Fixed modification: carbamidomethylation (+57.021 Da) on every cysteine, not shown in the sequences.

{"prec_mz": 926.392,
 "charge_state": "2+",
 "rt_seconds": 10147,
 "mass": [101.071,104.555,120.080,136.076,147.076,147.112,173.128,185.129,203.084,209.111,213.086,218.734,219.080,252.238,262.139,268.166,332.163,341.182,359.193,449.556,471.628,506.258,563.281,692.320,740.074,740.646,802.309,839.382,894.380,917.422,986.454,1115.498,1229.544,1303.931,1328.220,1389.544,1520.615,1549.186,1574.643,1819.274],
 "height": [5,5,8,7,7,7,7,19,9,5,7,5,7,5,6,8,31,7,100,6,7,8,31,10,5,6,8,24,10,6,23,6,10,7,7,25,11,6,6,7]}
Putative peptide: IAM(+15.99)MCNEFFEGFPDK - 0.99
Mods: oxidation on M3
Molecular formula: C82H118N18O25S3
Calculated mass: 1850.7678 Da
Matched intensity: 67%
Bond coverage: 12 of 14
Protein match: Protein S100-A4 (S100A4, P26447)
Location: 82-96
Taxon: Homo sapiens
Residues the ladder does not order: I1-A2, M4-C5
Labelled peaks: 147.112 = y1; 262.139 = y2; 359.193 = y3; 506.258 = y4; 563.281 = y5; 692.320 = y6; 839.382 = y7; 986.454 = y8; 1115.498 = y9; 1229.544 = y10; 1520.615 = y12; 185.129 = b2; 332.163 = b3; 341.182 = y3-H2O; 268.166 = b3-CH4SO; 213.086 = int PD; 219.080 = int AM(+15.99); 120.080 = immonium F

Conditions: Species sampled: Homo sapiens. Sample details: material: colorectal tissue, microdissected cells (FFPE); clinical group: cancer. Fragmentation: HCD.